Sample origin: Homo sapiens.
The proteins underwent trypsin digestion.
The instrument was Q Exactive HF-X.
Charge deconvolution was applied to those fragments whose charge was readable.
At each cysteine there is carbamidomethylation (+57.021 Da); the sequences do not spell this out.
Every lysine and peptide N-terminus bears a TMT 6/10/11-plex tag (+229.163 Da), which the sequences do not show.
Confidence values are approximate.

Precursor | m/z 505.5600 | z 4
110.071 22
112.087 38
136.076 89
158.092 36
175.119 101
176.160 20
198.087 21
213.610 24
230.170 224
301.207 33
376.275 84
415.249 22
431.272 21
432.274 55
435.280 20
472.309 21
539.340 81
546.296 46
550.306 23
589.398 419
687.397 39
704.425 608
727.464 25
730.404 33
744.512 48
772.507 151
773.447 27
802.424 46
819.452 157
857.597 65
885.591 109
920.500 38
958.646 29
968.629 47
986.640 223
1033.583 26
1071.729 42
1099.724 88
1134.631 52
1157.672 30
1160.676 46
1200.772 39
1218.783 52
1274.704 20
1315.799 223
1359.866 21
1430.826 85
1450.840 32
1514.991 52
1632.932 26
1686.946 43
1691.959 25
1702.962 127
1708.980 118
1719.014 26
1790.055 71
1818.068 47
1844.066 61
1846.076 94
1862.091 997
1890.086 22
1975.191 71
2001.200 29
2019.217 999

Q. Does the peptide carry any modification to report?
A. Affirmative: deamidation on N8.

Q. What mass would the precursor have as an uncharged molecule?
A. 2018.211 Da, found by subtracting 1.00728 from the m/z and multiplying the difference by 4.

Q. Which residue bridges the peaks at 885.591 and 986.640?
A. Delta = 101.049; match: threonine (T) (residue mass 101.048).

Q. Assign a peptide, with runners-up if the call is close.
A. {"ANKITITN[Deamidated]DKGR": "99%"}

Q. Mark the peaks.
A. 112.09 imm. R-NH3; 158.09 y1-NH3; 175.12 y1; 230.17 intact tag; 301.21 b1; 415.25 b2; 589.40 y3; 687.40 y4-NH3; 704.43 y4; 744.51 a3; 772.51 b3; 802.42 y5-NH3; 819.45 y5; 857.60 a4; 885.59 b4; 920.50 y6; 958.65 a5; 968.63 b5-H2O; 986.64 b5; 1033.58 y7; 1071.73 a6; 1099.72 b6; 1134.63 y8; 1200.77 b7; 1315.80 b8; 1430.83 b9; 1719.01 y11; 2019.22 precursor

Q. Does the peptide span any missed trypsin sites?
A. 2, on the C-terminal side of K3 and K10.